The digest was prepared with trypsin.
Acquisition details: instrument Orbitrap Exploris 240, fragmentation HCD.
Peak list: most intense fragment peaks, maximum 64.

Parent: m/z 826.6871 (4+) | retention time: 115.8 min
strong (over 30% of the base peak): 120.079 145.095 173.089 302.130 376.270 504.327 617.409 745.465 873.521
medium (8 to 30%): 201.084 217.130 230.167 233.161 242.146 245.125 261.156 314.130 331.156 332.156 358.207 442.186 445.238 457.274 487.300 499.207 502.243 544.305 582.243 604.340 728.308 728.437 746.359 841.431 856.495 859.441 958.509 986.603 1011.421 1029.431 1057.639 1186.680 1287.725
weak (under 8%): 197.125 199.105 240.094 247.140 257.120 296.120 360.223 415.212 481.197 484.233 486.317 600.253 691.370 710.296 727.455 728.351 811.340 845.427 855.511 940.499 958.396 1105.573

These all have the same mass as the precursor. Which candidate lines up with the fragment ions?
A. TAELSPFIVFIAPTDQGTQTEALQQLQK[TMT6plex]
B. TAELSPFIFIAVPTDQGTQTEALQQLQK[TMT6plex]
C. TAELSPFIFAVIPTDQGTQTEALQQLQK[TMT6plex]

Option: A; peptide: TAELSPFIVFIAPTDQGTQTEALQQLQK[TMT6plex]. Matched fragment ions of the b and y series: 17 for A, 15 for B and 15 for C.

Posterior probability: 0.99
Fragment matches: 376.27 y1; 504.33 y2; 617.41 y3; 745.47 y4; 873.52 y5; 986.60 y6; 1057.64 y7; 1186.68 y8; 1287.73 y9; 173.09 b2; 302.13 b3; 415.21 b4; 502.24 b5; 746.36 b7; 859.44 b8; 958.51 b9; 1105.57 b10; 486.32 y2-H2O; 487.30 y2-NH3; 727.46 y4-H2O; 728.44 y4-NH3; 856.50 y5-NH3; 484.23 b5-H2O; 728.35 b7-H2O; 841.43 b8-H2O; 940.50 b9-H2O; 145.10 a2; 199.11 PT internal; 201.08 AE internal; 217.13 PF-CO internal; 233.16 FI-CO internal; 242.15 LQ internal; 245.13 PF internal; 247.14 VF internal; 257.12 QQ internal; 261.16 FI internal; 296.12 PTD-H2O internal; 314.13 PTD internal; 331.16 TQT internal; 332.16 SPF internal; 358.21 PFI internal; 360.22 FIV internal; 442.19 PTDQ internal; 445.24 LSPF internal; 457.27 PFIV internal; 499.21 PTDQG internal; 600.25 PTDQGT internal; 604.34 PFIVF internal; 120.08 imm(F); 230.17 whole tag